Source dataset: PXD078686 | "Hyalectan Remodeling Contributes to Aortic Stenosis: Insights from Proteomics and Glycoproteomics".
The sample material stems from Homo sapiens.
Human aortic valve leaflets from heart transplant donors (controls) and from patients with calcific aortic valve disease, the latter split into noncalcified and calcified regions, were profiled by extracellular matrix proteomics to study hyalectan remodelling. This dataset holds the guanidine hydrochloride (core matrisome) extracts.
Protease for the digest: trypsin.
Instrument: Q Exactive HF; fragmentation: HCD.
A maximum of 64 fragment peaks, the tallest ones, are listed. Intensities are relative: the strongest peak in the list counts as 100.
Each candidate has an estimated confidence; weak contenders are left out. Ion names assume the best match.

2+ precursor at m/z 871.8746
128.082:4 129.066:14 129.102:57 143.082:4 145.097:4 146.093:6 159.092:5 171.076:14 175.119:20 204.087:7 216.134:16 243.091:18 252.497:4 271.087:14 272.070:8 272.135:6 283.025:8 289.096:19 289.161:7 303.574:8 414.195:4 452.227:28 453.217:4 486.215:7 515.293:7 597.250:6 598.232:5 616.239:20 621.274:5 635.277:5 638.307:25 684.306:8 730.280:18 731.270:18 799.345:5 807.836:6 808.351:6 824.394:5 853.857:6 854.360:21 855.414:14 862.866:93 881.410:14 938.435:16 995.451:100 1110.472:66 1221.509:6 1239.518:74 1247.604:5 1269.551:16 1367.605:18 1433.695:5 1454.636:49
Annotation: [(175.119, "y1 +R"), (289.161, "y2 +N"), (452.227, "y3 +Y"), (638.307, "y4 +W"), (824.394, "y5 +W"), (881.410, "y6 +G"), (938.435, "y7 +G"), (995.451, "y8 +G"), (1110.472, "y9 +D"), (1239.518, "y10 +E"), (1367.605, "y11 +K"), (684.306, "y11^2"), (1454.636, "y12 +S"), (807.836, "y13^2 +C(cam)"), (289.096, "b2 +QC(cam)"), (272.135, "y2-17"), (621.274, "y4-17"), (1221.509, "y10-18"), (271.087, "b2-18"), (272.070, "b2-17"), (486.215, "b4-18"), (616.239, "b5-17"), (730.280, "b6-18"), (731.270, "b6-17"), (862.866, "parent-18^2"), (216.134, "internal SK"), (159.092, "immonium W")]
Assignment: QC(cam)SKEDGGGWWYNR (99%)
Modifications: carbamidomethylation on C2
Error: +4.6 ppm
Intensity explained: 72%
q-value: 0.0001
Protein: Fibrinogen beta chain (FGB, P02675)
Organism: Homo sapiens
Residues whose order the peaks leave open: none